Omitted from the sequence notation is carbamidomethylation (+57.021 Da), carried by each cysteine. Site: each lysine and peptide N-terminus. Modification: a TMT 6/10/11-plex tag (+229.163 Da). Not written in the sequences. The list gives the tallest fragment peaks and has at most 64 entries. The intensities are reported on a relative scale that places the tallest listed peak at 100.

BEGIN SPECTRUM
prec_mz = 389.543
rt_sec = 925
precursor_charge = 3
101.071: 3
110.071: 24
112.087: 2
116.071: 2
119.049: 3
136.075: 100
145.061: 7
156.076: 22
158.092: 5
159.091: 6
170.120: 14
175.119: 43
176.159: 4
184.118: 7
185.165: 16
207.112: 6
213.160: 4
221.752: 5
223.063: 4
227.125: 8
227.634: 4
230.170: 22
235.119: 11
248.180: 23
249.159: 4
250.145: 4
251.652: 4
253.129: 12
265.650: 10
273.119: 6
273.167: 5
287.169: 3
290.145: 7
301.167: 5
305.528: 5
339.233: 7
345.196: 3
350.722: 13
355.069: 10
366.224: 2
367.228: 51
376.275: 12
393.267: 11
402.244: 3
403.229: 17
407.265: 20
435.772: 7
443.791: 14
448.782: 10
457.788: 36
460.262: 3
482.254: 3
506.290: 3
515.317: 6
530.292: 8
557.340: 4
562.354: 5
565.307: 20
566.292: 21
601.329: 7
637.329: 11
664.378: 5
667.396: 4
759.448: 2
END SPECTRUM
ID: HYAYLDR (0.99)
PTMs: only the fixed ones; Chemical formula: C51[13C]4H80N13[15N]O14; Bond coverage: 6 of 6; From protein: Uncharacterized protein (E8L03_11095, A0ABX6NFP9); Location: 92-98; Observed mass: 1165.607 Da; Order not fixed by the main ion series: none
Fragment annotation: 136.075: Imm-Y; 367.228: b1; 175.119: y1; 110.071: Imm-H; 230.170: whole tag; 566.292: y4; 403.229: y3; 637.329: y5; 265.650: b2++; 530.292: b2; 339.233: a1; 184.118: b1++; 601.329: b3; 290.145: y2; 273.119: y2-NH3; 158.092: y1-NH3; 301.167: b3++; 112.087: Imm-R-NH3

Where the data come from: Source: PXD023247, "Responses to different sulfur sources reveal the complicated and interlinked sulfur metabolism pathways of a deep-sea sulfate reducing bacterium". The sample is from Oceanidesulfovibrio marinus. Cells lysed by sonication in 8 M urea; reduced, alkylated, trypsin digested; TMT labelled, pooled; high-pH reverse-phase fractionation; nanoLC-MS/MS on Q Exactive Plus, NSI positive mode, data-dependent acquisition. Sample details: run type: fraction series; strain: CS1; material: cells. Protein digestion was performed with trypsin. Spectra from Q Exactive Plus, fragmentation method HCD.